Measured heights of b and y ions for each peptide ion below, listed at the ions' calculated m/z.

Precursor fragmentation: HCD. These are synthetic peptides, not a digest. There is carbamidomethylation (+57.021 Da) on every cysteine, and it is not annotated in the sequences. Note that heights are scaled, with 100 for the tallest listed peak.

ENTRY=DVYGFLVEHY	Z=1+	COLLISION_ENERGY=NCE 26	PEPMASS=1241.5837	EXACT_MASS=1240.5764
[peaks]
picco 319.140 int. 69 "y2"
picco 435.187 int. 11 "b4"
picco 448.183 int. 54 "y3"
picco 547.251 int. 40 "y4"
picco 582.256 int. 36 "b5"
picco 660.335 int. 39 "y5"
picco 695.340 int. 51 "b6"
picco 794.408 int. 43 "b7"
picco 807.404 int. 9 "y6"
picco 864.425 int. 27 "y7"
picco 923.451 int. 44 "b8"
picco 1027.488 int. 30 "y8"
picco 1060.510 int. 100 "b9"
picco 1126.557 int. 20 "y9"
//

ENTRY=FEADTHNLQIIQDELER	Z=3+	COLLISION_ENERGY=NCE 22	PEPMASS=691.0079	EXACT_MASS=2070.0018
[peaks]
picco 175.119 int. 4 "y1"
picco 277.118 int. 35 "b2"
picco 304.162 int. 5 "y2"
picco 348.155 int. 3 "b3"
picco 395.190 int. 12 "y6^2"
picco 408.170 int. 2 "b7^2"
picco 417.246 int. 5 "y3"
picco 451.733 int. 25 "y7^2"
picco 463.182 int. 3 "b4"
picco 464.712 int. 4 "b8^2"
picco 508.275 int. 10 "y8^2"
picco 528.741 int. 61 "b9^2"
picco 546.288 int. 10 "y4"
picco 572.304 int. 7 "y9^2"
picco 585.283 int. 77 "b10^2"
picco 628.846 int. 2 "y10^2"
picco 641.825 int. 29 "b11^2"
picco 661.315 int. 43 "y5"
picco 705.854 int. 15 "b12^2"
picco 763.368 int. 3 "b13^2"
picco 789.374 int. 100 "y6"
picco 804.921 int. 4 "y13^2"
picco 815.332 int. 2 "b7"
picco 827.889 int. 3 "b14^2"
picco 862.434 int. 6 "y14^2"
picco 884.431 int. 3 "b15^2"
picco 897.953 int. 73 "y15^2"
picco 902.458 int. 55 "y7"
picco 928.416 int. 9 "b8"
picco 948.952 int. 1 "b16^2"
picco 962.474 int. 8 "y16^2"
picco 1015.542 int. 25 "y8"
picco 1056.474 int. 28 "b9"
picco 1143.600 int. 4 "y9"
picco 1169.559 int. 28 "b10"
picco 1282.643 int. 9 "b11"
//

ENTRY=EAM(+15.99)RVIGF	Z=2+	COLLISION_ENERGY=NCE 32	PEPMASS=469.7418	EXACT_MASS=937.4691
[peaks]
picco 166.086 int. 100 "y1"
picco 201.087 int. 3 "b2"
picco 223.108 int. 66 "y2"
picco 302.150 int. 3 "b5^2"
picco 336.192 int. 3 "y3"
picco 504.223 int. 13 "b4"
picco 591.361 int. 12 "y5"
picco 603.292 int. 19 "b5"
picco 716.376 int. 16 "b6"
picco 738.397 int. 11 "y6"
picco 773.397 int. 10 "b7"
picco 809.434 int. 3 "y7"
//

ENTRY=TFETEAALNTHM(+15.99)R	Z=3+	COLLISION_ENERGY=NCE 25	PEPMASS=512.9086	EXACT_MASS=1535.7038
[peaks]
picco 175.119 int. 1 "y1"
picco 249.123 int. 27 "b2"
picco 322.154 int. 2 "y2"
picco 337.656 int. 2 "y5^2"
picco 378.166 int. 5 "b3"
picco 394.198 int. 3 "y6^2"
picco 429.716 int. 5 "y7^2"
picco 459.213 int. 3 "y3"
picco 465.235 int. 11 "y8^2"
picco 529.756 int. 11 "y9^2"
picco 560.261 int. 4 "y4"
picco 580.280 int. 36 "y10^2"
picco 644.801 int. 100 "y11^2"
picco 674.304 int. 10 "y5"
picco 718.335 int. 10 "y12^2"
picco 787.388 int. 7 "y6"
picco 858.425 int. 5 "y7"
picco 929.462 int. 3 "y8"
picco 1058.505 int. 1 "y9"
//

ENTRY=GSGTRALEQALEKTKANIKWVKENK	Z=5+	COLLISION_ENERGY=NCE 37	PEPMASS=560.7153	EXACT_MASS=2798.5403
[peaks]
picco 131.081 int. 6 "y2^2"
picco 145.061 int. 61 "b2"
picco 147.113 int. 100 "y1"
picco 261.156 int. 92 "y2"
picco 390.198 int. 38 "y3"
picco 402.224 int. 20 "y6^2"
picco 459.231 int. 20 "b5"
picco 466.272 int. 11 "y7^2"
picco 486.952 int. 6 "y12^3"
picco 518.293 int. 68 "y4"
picco 529.651 int. 10 "y13^3"
picco 530.268 int. 20 "b6"
picco 572.665 int. 14 "y14^3"
picco 610.360 int. 25 "y15^3"
picco 615.354 int. 37 "y10^2"
picco 617.362 int. 53 "y5"
picco 634.039 int. 22 "y16^3"
picco 643.352 int. 39 "b7"
picco 679.401 int. 23 "y11^2"
picco 728.403 int. 11 "b20^3"
picco 729.925 int. 22 "y12^2"
picco 772.395 int. 33 "b8"
picco 793.972 int. 31 "y13^2"
picco 803.441 int. 84 "y6"
picco 858.494 int. 25 "y14^2"
picco 915.036 int. 11 "y15^2"
picco 931.536 int. 28 "y7"
picco 1229.700 int. 9 "y10"
//

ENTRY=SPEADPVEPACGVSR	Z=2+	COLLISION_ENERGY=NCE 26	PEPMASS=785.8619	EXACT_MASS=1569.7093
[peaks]
picco 175.119 int. 2 "y1"
picco 185.092 int. 11 "b2"
picco 262.151 int. 2 "y2"
picco 314.135 int. 16 "b3"
picco 385.172 int. 15 "b4"
picco 418.241 int. 2 "y4"
picco 500.199 int. 62 "b5"
picco 536.266 int. 15 "y10^2"
picco 578.271 int. 3 "y5"
picco 593.780 int. 4 "y11^2"
picco 696.320 int. 6 "b7"
picco 742.346 int. 7 "y14^2"
picco 746.361 int. 45 "y7"
picco 825.362 int. 15 "b8"
picco 875.404 int. 16 "y8"
picco 974.472 int. 4 "y9"
picco 1071.525 int. 100 "y10"
picco 1186.552 int. 25 "y11"
picco 1257.589 int. 12 "y12"
picco 1386.632 int. 5 "y13"
//

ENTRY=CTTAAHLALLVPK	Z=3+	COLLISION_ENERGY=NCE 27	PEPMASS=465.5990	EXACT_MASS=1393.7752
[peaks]
picco 147.113 int. 9 "y1"
picco 244.166 int. 100 "y2"
picco 262.086 int. 13 "b2"
picco 321.637 int. 21 "b6^2"
picco 343.234 int. 8 "y3"
picco 378.179 int. 9 "b7^2"
picco 413.697 int. 12 "b8^2"
picco 434.170 int. 1 "b4"
picco 445.795 int. 13 "y8^2"
picco 456.318 int. 6 "y4"
picco 470.239 int. 14 "b9^2"
picco 481.313 int. 12 "y9^2"
picco 505.208 int. 3 "b5"
picco 516.832 int. 17 "y10^2"
picco 526.781 int. 5 "b10^2"
picco 567.356 int. 55 "y11^2"
picco 569.402 int. 9 "y5"
picco 617.880 int. 19 "y12^2"
picco 640.439 int. 24 "y6"
picco 642.266 int. 9 "b6"
picco 753.523 int. 14 "y7"
picco 755.350 int. 1 "b7"
picco 826.388 int. 6 "b8"
picco 939.472 int. 15 "b9"
picco 961.619 int. 1 "y9"
picco 1052.556 int. 11 "b10"
//

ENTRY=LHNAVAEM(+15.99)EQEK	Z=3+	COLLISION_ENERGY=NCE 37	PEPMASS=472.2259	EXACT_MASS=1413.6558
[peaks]
picco 147.113 int. 32 "y1"
picco 218.619 int. 2 "b4^2"
picco 251.150 int. 100 "b2"
picco 276.155 int. 19 "y2"
picco 365.193 int. 61 "b3"
picco 368.193 int. 4 "b7^2"
picco 404.214 int. 17 "y3"
picco 436.230 int. 96 "b4"
picco 533.257 int. 19 "y4"
picco 535.299 int. 32 "b5"
picco 606.336 int. 19 "b6"
picco 680.292 int. 19 "y5"
picco 735.378 int. 9 "b7"
picco 809.335 int. 8 "y6"
picco 880.372 int. 8 "y7"
//

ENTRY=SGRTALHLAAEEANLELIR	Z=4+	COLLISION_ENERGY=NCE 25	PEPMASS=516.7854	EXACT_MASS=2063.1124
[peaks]
picco 175.119 int. 11 "y1"
picco 201.147 int. 2 "y3^2"
picco 288.203 int. 15 "y2"
picco 322.211 int. 6 "y5^2"
picco 362.198 int. 2 "b7^2"
picco 379.232 int. 2 "y6^2"
picco 401.287 int. 67 "y3"
picco 412.883 int. 3 "b12^3"
picco 418.741 int. 6 "b8^2"
picco 436.562 int. 5 "b13^3"
picco 454.259 int. 7 "b9^2"
picco 474.576 int. 2 "b14^3"
picco 489.778 int. 15 "b10^2"
picco 512.271 int. 8 "b15^3"
picco 530.330 int. 73 "y4"
picco 554.299 int. 40 "b11^2"
picco 586.331 int. 2 "b6"
picco 618.820 int. 100 "b12^2"
picco 643.414 int. 29 "y5"
picco 654.339 int. 69 "b13^2"
picco 711.360 int. 99 "b14^2"
picco 723.390 int. 3 "b7"
picco 757.457 int. 14 "y6"
picco 767.902 int. 11 "b15^2"
picco 832.424 int. 7 "b16^2"
picco 836.474 int. 3 "b8"
picco 907.511 int. 2 "b9"
picco 978.548 int. 1 "b10"
//

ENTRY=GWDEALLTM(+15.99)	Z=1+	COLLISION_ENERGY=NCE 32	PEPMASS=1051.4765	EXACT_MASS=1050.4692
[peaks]
picco 166.053 int. 52 "y1"
picco 244.108 int. 31 "b2"
picco 267.101 int. 100 "y2"
picco 359.135 int. 45 "b3"
picco 380.185 int. 26 "y3"
picco 488.178 int. 18 "b4"
picco 559.215 int. 56 "b5"
picco 672.299 int. 59 "b6"
//

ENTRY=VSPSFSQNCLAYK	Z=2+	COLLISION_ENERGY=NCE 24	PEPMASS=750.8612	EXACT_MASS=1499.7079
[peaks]
picco 147.113 int. 2 "y1"
picco 187.108 int. 2 "b2"
picco 310.176 int. 3 "y2"
picco 381.213 int. 2 "y3"
picco 654.328 int. 1 "y5"
picco 657.811 int. 100 "y11^2"
picco 701.327 int. 10 "y12^2"
picco 768.371 int. 2 "y6"
picco 896.429 int. 2 "y7"
picco 983.461 int. 7 "y8"
picco 1130.530 int. 4 "y9"
picco 1217.562 int. 3 "y10"
picco 1314.615 int. 4 "y11"
//